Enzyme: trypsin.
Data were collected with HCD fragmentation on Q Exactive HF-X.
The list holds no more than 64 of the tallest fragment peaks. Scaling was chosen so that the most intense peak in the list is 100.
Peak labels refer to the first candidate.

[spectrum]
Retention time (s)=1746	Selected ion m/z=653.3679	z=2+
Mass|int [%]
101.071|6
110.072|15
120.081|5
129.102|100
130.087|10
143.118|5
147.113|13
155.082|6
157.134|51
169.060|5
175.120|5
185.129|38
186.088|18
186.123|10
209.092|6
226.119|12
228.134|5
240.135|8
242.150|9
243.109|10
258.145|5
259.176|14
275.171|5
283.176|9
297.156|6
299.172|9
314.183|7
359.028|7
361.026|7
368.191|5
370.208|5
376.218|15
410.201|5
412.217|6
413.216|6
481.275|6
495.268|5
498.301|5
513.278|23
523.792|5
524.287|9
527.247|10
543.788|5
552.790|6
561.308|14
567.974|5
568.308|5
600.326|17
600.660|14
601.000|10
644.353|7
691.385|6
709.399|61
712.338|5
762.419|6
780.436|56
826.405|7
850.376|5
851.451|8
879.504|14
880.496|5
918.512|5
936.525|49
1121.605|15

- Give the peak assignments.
  y1+ = 147.113; y2+ = 275.171; y3+ = 376.218; y4+ = 513.278; y6+ = 709.399; y7+ = 780.436; y8+ = 879.504; y9+ = 936.525; y11+ = 1121.605; y11++ = 561.308; b2+ = 185.129; b3+ = 242.150; b4+ = 370.208; y1-H2O+ = 129.102; y1-NH3+ = 130.087; y2-NH3+ = 258.145; y4-H2O+ = 495.268; y6-H2O+ = 691.385; y7-H2O+ = 762.419; y9-H2O+ = 918.512; y10-H2O++ = 523.792; y10-NH3++ = 524.287; y11-NH3++ = 552.790; b5-NH3+ = 410.201; a2+ = 157.134; internal-GQ = 186.088; internal-GVA = 228.134; internal-GQG = 243.109; internal-LGQ = 299.172; imm Q = 101.071; imm H = 110.072

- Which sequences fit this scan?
  ALGQGVAPVHTQK (0.99)